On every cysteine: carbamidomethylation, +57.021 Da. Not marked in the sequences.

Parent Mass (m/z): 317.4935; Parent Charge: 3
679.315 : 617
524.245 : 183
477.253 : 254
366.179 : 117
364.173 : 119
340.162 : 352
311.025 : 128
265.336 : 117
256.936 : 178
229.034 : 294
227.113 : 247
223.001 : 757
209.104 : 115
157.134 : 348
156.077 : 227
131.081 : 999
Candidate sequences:
1) SALSDLHAH, probability 99%
Chemical formula: C40H63N13O14
Precursor mass error: -3.2 ppm
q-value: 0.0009
From protein: Hemoglobin subunit alpha (HBA1, P69905)
Residues: 82-90
Organism: Homo sapiens
Neutral mass: 949.459 Da
Peak annotations: 131.081 = a2; 156.077 = y1; 209.104 = y2-H2O; 227.113 = y2; 340.162 = y6(2+); 364.173 = y3; 366.179 = int(DLH); 477.253 = y4; 679.315 = y6

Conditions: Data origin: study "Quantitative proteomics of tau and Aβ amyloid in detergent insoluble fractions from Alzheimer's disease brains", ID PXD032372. Species sampled: Homo sapiens. Conditions of this sample: material: frontal cortex; clinical group: Alzheimer's disease. The digest was prepared with Lys-N. Acquired on Orbitrap Eclipse with HCD.